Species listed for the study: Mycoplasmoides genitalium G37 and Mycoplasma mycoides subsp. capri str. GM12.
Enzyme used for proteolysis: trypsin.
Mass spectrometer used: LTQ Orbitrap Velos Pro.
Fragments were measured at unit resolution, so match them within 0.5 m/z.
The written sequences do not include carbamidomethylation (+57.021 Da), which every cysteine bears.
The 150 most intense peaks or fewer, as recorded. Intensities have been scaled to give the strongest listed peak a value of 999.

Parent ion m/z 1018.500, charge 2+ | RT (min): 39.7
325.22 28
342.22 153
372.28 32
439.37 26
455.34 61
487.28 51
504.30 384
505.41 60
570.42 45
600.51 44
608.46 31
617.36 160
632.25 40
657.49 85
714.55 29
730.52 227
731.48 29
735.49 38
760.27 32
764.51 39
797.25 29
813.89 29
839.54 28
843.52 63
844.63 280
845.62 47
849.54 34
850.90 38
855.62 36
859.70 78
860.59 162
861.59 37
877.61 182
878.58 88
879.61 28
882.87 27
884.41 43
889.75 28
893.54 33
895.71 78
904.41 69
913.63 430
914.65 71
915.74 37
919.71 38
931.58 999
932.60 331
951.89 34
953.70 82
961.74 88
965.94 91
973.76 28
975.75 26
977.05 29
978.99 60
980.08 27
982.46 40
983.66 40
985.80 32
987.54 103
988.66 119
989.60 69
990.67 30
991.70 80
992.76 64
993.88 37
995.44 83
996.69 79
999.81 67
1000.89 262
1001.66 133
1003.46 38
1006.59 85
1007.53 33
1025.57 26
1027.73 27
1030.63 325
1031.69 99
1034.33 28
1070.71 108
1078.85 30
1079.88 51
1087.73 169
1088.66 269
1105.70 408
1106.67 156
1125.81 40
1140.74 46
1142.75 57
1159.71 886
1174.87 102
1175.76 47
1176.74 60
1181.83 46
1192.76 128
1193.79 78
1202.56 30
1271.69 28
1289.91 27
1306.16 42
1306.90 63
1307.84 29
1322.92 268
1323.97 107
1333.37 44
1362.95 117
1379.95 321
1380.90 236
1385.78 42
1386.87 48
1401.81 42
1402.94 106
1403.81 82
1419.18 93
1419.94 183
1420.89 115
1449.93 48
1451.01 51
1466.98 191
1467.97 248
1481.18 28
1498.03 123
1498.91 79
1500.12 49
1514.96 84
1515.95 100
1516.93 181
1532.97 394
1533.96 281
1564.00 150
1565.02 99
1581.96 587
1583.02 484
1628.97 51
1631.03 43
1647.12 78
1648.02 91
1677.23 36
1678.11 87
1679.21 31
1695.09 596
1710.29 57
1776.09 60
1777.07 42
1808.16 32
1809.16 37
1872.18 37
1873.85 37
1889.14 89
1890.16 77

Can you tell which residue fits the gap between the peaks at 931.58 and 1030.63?
The separation is 99.05, consistent with valine (V) at residue mass 99.07.

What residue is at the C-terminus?
Lysine (K)

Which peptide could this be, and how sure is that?
- NNIIDSGYEVSNLINENK 99%

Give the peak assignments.
931.58 is y8, 1159.71 is y10, 1695.09 is y15, 1581.96 is y14, 1583.02 is y14 isotope, 913.63 is y8-H2O, 1105.70 is b10, 1532.97 is b14, 504.30 is y4, 932.60 is y8 isotope, 1030.63 is y9, 1379.95 is y12, 1533.96 is b14 isotope, 844.63 is y7, 1088.66 is b10-NH3, 1322.92 is y11, 1380.90 is y12 isotope, 730.52 is y6, 1466.98 is y13, 1419.94 is b13, 877.61 is b8, 1087.73 is b10-H2O, 860.59 is b8-NH3, 617.36 is y5, 1106.67 is b10 isotope, 342.22 is b3, 1564.00 is y14-H2O, 1192.76 is b11, 988.66 is b9-H2O, 1420.89 is b13 isotope, 1323.97 is y11 isotope, 1402.94 is b13-NH3, 1174.87 is b11-H2O, 1515.95 is b14-NH3, 1031.69 is y9 isotope, 1565.02 is y14-H2O isotope, 1648.02 is b15 isotope, 961.74 is y17²⁺, 878.58 is b8 isotope, 1006.59 is b9, 657.49 is b6, 1514.96 is b14-H2O, 1403.81 is b13-NH3 isotope, 1193.79 is b11 isotope, 1647.12 is b15, 859.70 is b8-H2O, 1306.90 is b12, 455.34 is b4, 1776.09 is b16, 505.41 is y4 isotope, 1142.75 is y10-NH3, 1451.01 is y13-NH3 isotope, 1628.97 is b15-H2O, 1449.93 is y13-NH3, 845.62 is y7 isotope, 570.42 is b5, 600.51 is y5-NH3, 1777.07 is b16 isotope, 1401.81 is b13-H2O, 1872.18 is b17-H2O, 1809.16 is y16 isotope, 861.59 is b8-NH3 isotope, 849.54 is a8, 1007.53 is b9 isotope, 372.28 is y3-H2O, 1808.16 is y16, 731.48 is y6 isotope, 714.55 is b7, 1307.84 is b12 isotope, 325.22 is b3-NH3

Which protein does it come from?
Adenylosuccinate synthetase (purA, Q6MSC7, Mycoplasma mycoides), residues 201 to 218.

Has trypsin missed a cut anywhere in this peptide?
None present.

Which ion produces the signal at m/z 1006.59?
That's b9 at m/z 1006.59, in other words the first 9 residues (NNIIDSGYE), charge 1+.

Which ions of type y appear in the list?
y4, y5, y6, y7, y8, y9, y10, y11, y12, y13, y14, y15, y16 and y17.